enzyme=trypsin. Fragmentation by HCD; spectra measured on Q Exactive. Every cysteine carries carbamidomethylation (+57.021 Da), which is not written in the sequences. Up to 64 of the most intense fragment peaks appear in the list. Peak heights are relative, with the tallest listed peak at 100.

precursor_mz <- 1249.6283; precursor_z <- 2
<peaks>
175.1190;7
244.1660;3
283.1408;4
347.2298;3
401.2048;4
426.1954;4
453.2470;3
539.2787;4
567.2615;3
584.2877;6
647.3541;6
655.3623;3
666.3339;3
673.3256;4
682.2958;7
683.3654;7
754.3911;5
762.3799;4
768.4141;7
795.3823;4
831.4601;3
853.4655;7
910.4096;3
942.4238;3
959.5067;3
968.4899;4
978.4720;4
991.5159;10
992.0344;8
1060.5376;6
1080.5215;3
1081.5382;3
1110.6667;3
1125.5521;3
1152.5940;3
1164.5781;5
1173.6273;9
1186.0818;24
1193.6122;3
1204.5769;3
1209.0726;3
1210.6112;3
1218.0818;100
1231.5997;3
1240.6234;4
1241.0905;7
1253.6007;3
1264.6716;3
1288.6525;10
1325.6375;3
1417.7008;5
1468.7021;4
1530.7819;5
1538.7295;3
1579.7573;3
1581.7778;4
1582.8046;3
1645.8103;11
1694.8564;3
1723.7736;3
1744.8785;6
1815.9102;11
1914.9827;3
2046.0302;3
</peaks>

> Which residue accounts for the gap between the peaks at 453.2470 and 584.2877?
Between the peaks lies a gap of 131.0407, matching methionine (M), for which the residue mass is 131.0405.

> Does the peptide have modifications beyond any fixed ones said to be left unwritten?
Yes, the peptide has deamidation on N13.

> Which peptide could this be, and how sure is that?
{"LGPGQMVAVDLEN[+0.9840]GQLLDNWTVK": "confident"}

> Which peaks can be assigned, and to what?
283.14 is PGQ internal, 347.23 is y3, 453.25 is b5, 567.26 is b6-NH3, 584.29 is b6, 647.35 is y5, 666.33 is b7-NH3, 754.39 is b8, 762.38 is y6, 853.47 is b9, 968.49 is b10, 1164.58 is y21^2, 1173.63 is y10, 1210.61 is b12, 1240.62 is parent-H2O^2, 1288.65 is y11, 1325.64 is b13, 1417.70 is y12, 1530.78 is y13, 1645.81 is y14, 1744.88 is y15, 1815.91 is y16, 1914.98 is y17, 2046.03 is y18

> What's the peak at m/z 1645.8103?
The ion y14 gives the peak at m/z 1645.8103; it corresponds to the last 14 residues (DLENGQLLDNWTVK), charge 1+.

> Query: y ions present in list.
y3, y5, y6, y10, y11, y12, y13, y14, y15, y16, y17, y18 and y21.